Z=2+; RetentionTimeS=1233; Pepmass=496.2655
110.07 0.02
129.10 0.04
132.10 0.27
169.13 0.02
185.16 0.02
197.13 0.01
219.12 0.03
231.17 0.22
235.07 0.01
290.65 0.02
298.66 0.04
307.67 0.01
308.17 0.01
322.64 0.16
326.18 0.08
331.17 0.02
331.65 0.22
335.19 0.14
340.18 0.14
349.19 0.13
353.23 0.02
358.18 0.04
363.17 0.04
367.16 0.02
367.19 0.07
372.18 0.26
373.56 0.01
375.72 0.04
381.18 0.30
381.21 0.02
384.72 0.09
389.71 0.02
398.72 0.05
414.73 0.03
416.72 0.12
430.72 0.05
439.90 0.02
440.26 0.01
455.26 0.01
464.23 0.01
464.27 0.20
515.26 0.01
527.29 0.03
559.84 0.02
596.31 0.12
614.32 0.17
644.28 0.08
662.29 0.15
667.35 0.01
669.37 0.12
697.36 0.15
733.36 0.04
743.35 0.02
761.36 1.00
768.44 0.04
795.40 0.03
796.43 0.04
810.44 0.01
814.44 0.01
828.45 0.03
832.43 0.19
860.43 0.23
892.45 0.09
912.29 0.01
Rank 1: VPRSSSM[Oxidation]VL [firm]
Mods: oxidation on M7; Mass error: -0.4 ppm; Explained intensity: 66%; Protein match: E3 ubiquitin-protein ligase MARCHF7 (MARCHF7, Q9H992); Protein positions: 124-132; Organism: Homo sapiens; Measured neutral mass: 990.516 Da; Order not fixed by the main ion series: none
Marked peaks: 132.10 y1 | 231.17 y2 | 795.40 y7 | 892.45 y8 | 197.13 b2 | 353.23 b3 | 440.26 b4 | 527.29 b5 | 614.32 b6 | 307.67 b6^2+ | 761.36 b7 | 381.18 b7^2+ | 860.43 b8 | 430.72 b8^2+ | 828.45 y8-CH4SO | 596.31 b6-H2O | 298.66 b6-H2O^2+ | 697.36 b7-CH4SO | 743.35 b7-H2O | 372.18 b7-H2O^2+ | 796.43 b8-CH4SO | 169.13 a2 | 733.36 a7 | 832.43 a8 | 464.27 precursor-CH4SO^2+ | 235.07 int SM[Oxidation] | 331.17 int RSS | 515.26 int PRSSS | 662.29 int PRSSSM[Oxidation]

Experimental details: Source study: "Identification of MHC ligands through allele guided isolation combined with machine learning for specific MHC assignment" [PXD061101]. Organism: Homo sapiens. Experimental condition: strain: LP-1; material: cell line MHC class I immunopeptides; extract: 35% acetonitrile C18 elution. Which protease was used? None; the peptides were measured undigested. The instrument was Q Exactive, and the fragmentation method was HCD.